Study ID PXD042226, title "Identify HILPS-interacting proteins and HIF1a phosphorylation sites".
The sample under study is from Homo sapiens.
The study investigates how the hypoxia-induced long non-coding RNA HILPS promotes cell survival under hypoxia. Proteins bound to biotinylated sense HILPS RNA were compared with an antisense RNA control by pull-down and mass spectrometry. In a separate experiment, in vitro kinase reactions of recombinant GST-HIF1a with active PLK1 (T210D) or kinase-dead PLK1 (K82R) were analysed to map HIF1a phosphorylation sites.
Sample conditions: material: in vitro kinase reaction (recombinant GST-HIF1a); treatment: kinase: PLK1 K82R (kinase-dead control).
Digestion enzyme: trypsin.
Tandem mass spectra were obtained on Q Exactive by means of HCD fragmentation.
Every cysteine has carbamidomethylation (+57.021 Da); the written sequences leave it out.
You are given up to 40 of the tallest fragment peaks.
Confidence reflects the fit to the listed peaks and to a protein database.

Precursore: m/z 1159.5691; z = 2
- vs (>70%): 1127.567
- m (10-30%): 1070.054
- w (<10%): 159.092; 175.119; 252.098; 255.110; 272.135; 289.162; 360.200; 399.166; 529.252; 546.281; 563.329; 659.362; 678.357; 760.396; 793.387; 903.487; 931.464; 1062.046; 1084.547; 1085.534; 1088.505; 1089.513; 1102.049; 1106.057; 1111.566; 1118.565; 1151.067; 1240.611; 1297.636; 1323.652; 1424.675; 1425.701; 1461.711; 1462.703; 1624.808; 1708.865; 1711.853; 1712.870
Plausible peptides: {"DRLSASSLTM[+15.9949]ESFAFLWAGGR": "90%"}
PTMs: oxidation on M10
Monoisotopic mass: 2317.1161 Da
Precursor error: +3.2 ppm
Share of listed intensity explained: 65%
Backbone bonds with an ion: 9 of 20
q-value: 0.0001
From protein: Heterogeneous nuclear ribonucleoprotein U (HNRNPU, Q00839)
Residues: 304-324
Precursor neutral mass: 2317.124 Da
Order not fixed by the main ion series: L3-M10, S12-F15
Ions assigned:
ion	m/z
Imm-W	159.092
y(1)	175.119
b(2)-NH3	255.110
b(2)	272.135
y(3)	289.162
y(4)	360.200
y(5)-NH3	529.252
y(5)	546.281
y(6)	659.362
y(20)-CH4SO++	1070.054
y(20)++	1102.049
y(10)	1111.566
prec-CH4SO++	1127.567
prec-NH3++	1151.067
y(11)	1240.611
y(12)-CH4SO	1323.652
y(15)-CH4SO	1624.808
b(16)-CH4SO	1708.865
y(16)-CH4SO	1711.853
y(16)-CH4SO M+1	1712.870